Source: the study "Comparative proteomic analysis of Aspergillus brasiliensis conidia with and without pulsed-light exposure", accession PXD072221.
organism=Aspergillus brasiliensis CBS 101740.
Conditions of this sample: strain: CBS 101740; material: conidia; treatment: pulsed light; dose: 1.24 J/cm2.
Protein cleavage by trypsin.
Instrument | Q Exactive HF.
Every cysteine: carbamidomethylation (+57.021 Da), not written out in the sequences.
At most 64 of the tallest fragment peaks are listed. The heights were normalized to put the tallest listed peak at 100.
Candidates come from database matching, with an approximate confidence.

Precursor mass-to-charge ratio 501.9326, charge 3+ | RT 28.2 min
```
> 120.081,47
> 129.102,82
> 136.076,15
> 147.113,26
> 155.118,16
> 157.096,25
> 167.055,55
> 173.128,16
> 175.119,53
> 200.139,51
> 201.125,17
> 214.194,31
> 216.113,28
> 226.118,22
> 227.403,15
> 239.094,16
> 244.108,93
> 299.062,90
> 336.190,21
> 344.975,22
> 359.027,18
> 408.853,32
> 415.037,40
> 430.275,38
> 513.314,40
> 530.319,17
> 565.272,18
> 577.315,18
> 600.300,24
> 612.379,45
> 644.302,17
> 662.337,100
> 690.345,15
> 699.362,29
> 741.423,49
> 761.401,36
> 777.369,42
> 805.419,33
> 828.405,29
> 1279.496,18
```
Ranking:
  TGKTDPVEVM(+15.99)AALR	0.90
Formula: C63H110N18O22S
Calculated monoisotopic mass: 1502.7763 Da
Mass error: -0.2 ppm
Explained intensity: 26%
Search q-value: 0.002
Taxon: Aspergillus brasiliensis
Assigned peaks:
```
> 120.081,47 ?
> 129.102,82 ?
> 136.076,15 ?
> 147.113,26 ?
> 155.118,16 ?
> 157.096,25 ?
> 167.055,55 ?
> 173.128,16 ?
> 175.119,53 y1
> 200.139,51 ?
> 201.125,17 ?
> 214.194,31 ?
> 216.113,28 ?
> 226.118,22 ?
> 227.403,15 ?
> 239.094,16 ?
> 244.108,93 ?
> 299.062,90 ?
> 336.190,21 ?
> 344.975,22 ?
> 359.027,18 ?
> 408.853,32 ?
> 415.037,40 ?
> 430.275,38 y4
> 513.314,40 y5-CH4SO
> 530.319,17 ?
> 565.272,18 ?
> 577.315,18 y5
> 600.300,24 b6
> 612.379,45 y6-CH4SO
> 644.302,17 ?
> 662.337,100 ?
> 690.345,15 ?
> 699.362,29 b7
> 741.423,49 y7-CH4SO
> 761.401,36 ?
> 777.369,42 ?
> 805.419,33 y7
> 828.405,29 b8
> 1279.496,18 ?
```